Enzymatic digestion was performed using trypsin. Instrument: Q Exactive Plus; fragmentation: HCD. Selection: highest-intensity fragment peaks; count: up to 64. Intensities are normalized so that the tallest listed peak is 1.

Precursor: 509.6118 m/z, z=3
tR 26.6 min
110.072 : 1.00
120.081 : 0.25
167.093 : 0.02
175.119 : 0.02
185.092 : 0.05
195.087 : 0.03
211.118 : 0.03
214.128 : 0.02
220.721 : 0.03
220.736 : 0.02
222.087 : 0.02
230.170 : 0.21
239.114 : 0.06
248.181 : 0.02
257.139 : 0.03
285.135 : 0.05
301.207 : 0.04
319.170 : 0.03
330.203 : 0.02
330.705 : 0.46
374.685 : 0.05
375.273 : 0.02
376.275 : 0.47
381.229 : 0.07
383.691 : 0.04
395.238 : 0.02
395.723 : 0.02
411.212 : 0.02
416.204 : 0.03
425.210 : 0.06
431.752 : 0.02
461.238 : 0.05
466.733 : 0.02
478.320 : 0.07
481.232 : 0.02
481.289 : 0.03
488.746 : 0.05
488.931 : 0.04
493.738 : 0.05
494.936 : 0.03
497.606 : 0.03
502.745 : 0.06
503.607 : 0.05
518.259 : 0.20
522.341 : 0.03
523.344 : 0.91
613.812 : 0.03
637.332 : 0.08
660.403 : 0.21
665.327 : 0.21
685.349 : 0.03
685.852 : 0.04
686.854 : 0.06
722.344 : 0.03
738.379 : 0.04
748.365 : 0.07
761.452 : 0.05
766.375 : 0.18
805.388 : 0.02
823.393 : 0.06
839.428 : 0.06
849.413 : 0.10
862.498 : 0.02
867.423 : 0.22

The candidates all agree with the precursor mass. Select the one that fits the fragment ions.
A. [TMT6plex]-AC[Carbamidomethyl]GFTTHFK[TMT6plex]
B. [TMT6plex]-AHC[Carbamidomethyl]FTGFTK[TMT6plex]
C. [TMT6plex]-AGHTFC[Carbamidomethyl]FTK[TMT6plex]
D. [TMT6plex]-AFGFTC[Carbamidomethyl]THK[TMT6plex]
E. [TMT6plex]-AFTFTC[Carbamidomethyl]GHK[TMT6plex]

(A)
b and y ions matched: 16 for A, 3 for B, 3 for C, 3 for D and 3 for E.

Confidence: 99%
Peak assignments:
110.072,H immonium
120.081,F immonium
211.118,internal-TH-CO
230.170,cleaved tag
239.114,internal-TH
257.139,internal-HF-CO
285.135,internal-HF
301.207,b1
330.705,y3 2+
376.275,y1
381.229,y4 2+
431.752,y5 2+
461.238,b2
493.738,b7-H2O 2+
502.745,b7 2+
503.607,precursor-H2O 3+
518.259,b3
523.344,y2
613.812,y8 2+
637.332,a4
660.403,y3
665.327,b4
738.379,a5
748.365,b5-H2O
761.452,y4
766.375,b5
839.428,a6
849.413,b6-H2O
862.498,y5
867.423,b6